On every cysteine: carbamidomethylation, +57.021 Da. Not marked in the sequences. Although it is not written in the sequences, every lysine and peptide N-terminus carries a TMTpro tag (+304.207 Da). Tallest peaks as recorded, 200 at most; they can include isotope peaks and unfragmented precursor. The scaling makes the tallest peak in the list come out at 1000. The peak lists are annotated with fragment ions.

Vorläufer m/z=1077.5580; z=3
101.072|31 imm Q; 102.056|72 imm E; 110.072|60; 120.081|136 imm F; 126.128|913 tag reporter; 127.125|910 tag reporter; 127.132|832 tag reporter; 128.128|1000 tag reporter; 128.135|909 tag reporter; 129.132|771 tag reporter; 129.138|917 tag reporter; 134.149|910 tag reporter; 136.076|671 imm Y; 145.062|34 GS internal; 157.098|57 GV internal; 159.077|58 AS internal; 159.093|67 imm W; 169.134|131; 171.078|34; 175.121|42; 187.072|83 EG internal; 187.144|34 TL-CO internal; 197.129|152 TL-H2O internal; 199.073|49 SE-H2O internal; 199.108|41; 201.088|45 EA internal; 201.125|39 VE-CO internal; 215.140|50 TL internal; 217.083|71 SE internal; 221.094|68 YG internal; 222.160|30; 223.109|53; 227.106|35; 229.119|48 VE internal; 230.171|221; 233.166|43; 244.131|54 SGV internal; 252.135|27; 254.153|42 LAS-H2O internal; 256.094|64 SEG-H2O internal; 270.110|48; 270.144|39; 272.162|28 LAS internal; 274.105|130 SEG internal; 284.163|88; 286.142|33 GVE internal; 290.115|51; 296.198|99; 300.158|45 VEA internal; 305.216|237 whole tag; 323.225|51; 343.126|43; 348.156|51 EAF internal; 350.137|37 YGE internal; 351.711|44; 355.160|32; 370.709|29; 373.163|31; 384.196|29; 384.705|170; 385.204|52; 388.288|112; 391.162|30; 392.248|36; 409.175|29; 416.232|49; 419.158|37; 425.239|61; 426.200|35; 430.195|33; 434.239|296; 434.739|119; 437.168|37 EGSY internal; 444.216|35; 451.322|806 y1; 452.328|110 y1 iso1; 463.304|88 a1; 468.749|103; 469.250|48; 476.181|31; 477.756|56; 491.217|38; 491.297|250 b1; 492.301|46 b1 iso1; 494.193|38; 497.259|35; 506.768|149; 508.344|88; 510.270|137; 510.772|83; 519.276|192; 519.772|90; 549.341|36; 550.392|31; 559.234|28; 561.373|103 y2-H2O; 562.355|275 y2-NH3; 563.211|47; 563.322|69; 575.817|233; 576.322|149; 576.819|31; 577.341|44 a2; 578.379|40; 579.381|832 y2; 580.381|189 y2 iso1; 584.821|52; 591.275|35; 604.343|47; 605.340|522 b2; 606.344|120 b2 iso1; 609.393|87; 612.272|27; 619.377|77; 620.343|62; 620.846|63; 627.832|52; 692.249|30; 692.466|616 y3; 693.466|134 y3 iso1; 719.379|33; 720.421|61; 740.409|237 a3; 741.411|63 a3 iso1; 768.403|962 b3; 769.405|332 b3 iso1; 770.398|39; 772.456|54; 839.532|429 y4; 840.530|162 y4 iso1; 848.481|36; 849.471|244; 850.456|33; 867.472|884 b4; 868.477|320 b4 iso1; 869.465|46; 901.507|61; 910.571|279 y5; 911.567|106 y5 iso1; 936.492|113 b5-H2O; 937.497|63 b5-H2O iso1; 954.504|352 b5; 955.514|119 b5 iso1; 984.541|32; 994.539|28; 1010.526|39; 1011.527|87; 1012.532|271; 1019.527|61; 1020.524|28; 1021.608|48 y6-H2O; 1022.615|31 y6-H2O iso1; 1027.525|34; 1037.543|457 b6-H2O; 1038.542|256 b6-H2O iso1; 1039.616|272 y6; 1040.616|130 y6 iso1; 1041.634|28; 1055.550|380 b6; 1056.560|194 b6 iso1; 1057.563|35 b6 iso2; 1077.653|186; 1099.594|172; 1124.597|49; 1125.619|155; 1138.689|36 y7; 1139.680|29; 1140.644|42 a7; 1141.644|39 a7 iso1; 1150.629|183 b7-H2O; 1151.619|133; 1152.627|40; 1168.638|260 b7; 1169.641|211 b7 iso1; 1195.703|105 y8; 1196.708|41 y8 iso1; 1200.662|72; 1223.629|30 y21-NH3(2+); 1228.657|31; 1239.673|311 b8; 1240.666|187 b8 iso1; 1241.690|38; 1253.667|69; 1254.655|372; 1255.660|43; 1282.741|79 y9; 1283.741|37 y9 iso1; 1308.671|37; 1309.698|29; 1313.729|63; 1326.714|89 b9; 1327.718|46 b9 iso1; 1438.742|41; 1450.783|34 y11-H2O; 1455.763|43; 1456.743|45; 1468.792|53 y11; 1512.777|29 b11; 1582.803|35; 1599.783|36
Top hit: WNYVSTLASEGSYGESGVEAFIQK, probability 99%
Mods: only the fixed ones | Formula: C134[13C]14H222N30[15N]4O46 | Monoisotopic mass: 3229.6429 Da | Backbone bonds with an ion: 20 of 23 | Protein: Metabotropic glutamate receptor 4 (Grm4, Q68EF4) | Residues: 218-241 | Organism: Mus musculus | Neutral mass: 3229.652 Da | Stretches of unproven order: E10-G11, S12-Y13, G14-E15

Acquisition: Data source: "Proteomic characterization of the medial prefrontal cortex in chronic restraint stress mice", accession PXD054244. organism=Mus musculus. Experimental condition: material: medial prefrontal cortex. The sample was digested using trypsin. Mass spectrometer used: Orbitrap Fusion Lumos.